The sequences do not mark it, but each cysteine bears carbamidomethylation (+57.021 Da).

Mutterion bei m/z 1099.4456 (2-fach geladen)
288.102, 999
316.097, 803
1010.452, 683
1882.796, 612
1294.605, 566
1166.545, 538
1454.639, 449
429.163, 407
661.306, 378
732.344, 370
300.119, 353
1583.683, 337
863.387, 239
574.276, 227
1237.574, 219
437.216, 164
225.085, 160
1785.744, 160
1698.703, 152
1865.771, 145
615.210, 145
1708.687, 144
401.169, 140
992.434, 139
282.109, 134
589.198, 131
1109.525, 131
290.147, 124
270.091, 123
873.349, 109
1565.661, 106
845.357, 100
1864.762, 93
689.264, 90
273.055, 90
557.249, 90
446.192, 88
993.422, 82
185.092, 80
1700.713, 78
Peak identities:
a2: 288.102
b2: 316.097
y8: 1010.452
y17: 1882.796
y12: 1294.605
y10: 1166.545
y13: 1454.639
internal PSDE: 429.163
y5: 661.306
y6: 732.344
internal PSD: 300.119
y14: 1583.683
y7: 863.387
y4: 574.276
y11: 1237.574
y3: 437.216
y16: 1785.744
y15: 1698.703
y17-NH3: 1865.771
b5: 615.210
y8-H2O: 992.434
internal PSD-H2O: 282.109
internal PSDEC: 589.198
y9: 1109.525
y2: 290.147
y14-H2O: 1565.661
y4-NH3: 557.249
y8-NH3: 993.422
internal PS: 185.092
Peptide: (+26.02)-ECPSDECGAGVFMASHFDR (highly likely)
Modifications: an acetaldehyde adduct on the N-terminus
Monoisotopic mass: 2196.8663 Da
Mass error: +4.7 ppm
Explained intensity: 88%
Backbone bonds with an ion: 16 of 18
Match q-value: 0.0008
Protein match: Ubiquitin-ribosomal protein eS31 fusion protein (RPS27A, P62979)
Protein positions: 120-138
Protein's organism: Homo sapiens
Neutral mass: 2196.877 Da

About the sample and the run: The sample was sourced from Homo sapiens. Conditions of this sample: material: cells (anti-HA immunoprecipitate); genotype: HA-iRhom2 wild type; treatment: KRAS G12V expression; medium: DMEM high glucose with 10% FBS; extract: anti-HA pull-down, on-bead tryptic digest. Peptides were generated by digestion with trypsin. Spectra were acquired by HCD fragmentation; the instrument was Q Exactive.